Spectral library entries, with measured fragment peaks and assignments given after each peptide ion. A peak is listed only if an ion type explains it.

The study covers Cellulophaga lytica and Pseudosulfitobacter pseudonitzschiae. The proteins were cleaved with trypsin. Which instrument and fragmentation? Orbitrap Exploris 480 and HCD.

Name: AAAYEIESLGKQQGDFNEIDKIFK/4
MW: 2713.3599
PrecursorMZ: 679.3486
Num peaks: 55
102.055 10 Imm-E
115.087 85 a(2)+
120.081 26 Imm-F
129.102 32 y(1)-H2O+
130.087 8 y(1)-NH3+
136.076 65 Imm-Y
143.081 100 b(2)+
147.113 19 y(1)+
186.124 10 a(3)+
201.123 11 int. SL
207.113 52 int. AY-CO
214.119 43 b(3)+
215.140 31 int. EI-CO
229.118 17 int. ID
235.108 37 int. AY
243.134 21 int. EI
244.130 15 int. DK
265.118 19 int. YE-CO
293.113 36 int. YE
294.181 20 y(2)+
364.150 33 int. AYE
406.198 7 int. YEI
407.265 7 y(3)+
477.234 6 int. AYEI
503.781 6 y(8)++
535.361 16 y(4)+
577.316 6 y(9)++
650.391 15 y(5)+
656.347 10 y(17)+++
699.356 17 y(18)+++
737.054 25 y(19)+++
763.470 17 y(6)+
780.072 18 y(20)+++
782.887 10 y(13)-NH3++
834.432 13 y(21)+++
855.438 9 y(14)++
858.103 10 y(22)+++
875.453 12 y(15)-NH3++
883.961 44 y(15)++
892.519 13 y(7)+
940.495 19 y(16)++
975.501 12 y(17)-NH3++
984.017 56 y(17)++
1006.559 15 y(8)+
1039.535 10 y(18)-H2O++
1040.036 23 y(18)-NH3++
1048.539 60 y(18)++
1096.576 11 y(19)-NH3++
1105.086 37 y(19)++
1153.629 7 y(9)+
1154.625 7 y(9)+ isotope
1161.101 8 y(20)-NH3++
1169.605 19 y(20)++
1325.672 10 y(11)+
1453.733 6 y(12)+
P(correct): 99%

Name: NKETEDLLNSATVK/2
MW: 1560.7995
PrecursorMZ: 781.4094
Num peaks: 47
129.102 60 y(1)-H2O+
130.086 7 y(1)-NH3+
147.113 25 y(1)+
225.134 8 b(2)-H2O+
226.119 43 b(2)-NH3+
243.145 41 b(2)+
246.182 12 y(2)+
344.192 3 a(3)+
347.230 15 y(3)+
354.178 19 b(3)-H2O+
355.162 11 b(3)-NH3+
372.188 48 b(3)+
418.266 8 y(4)+
455.227 6 b(4)-H2O+
473.237 11 b(4)+
505.297 17 y(5)+
563.773 4 b(10)-H2O++
572.781 5 b(10)++
584.272 4 b(5)-H2O+
602.277 11 b(5)+
619.342 30 y(6)+
658.822 3 b(12)++
708.350 3 b(13)++
715.877 5 y(13)-NH3++
724.386 29 y(13)++
732.427 29 y(7)+
772.404 36 precursor-H2O++
772.897 74 precursor-NH3++
813.371 3 b(7)-NH3+
830.392 10 b(7)+
845.508 30 y(8)+
925.463 4 b(8)-H2O+
926.451 3 b(8)-NH3+
943.480 13 b(8)+
960.537 36 y(9)+
1057.520 6 b(9)+
1071.567 3 y(10)-H2O+
1089.579 33 y(10)+
1172.605 6 y(11)-H2O+
1190.628 100 y(11)+
1215.587 7 b(11)+
1298.622 6 b(12)-H2O+
1299.602 6 b(12)-NH3+
1301.658 17 y(12)-H2O+
1316.629 6 b(12)+
1319.670 97 y(12)+
1415.707 5 b(13)+
P(correct): 99%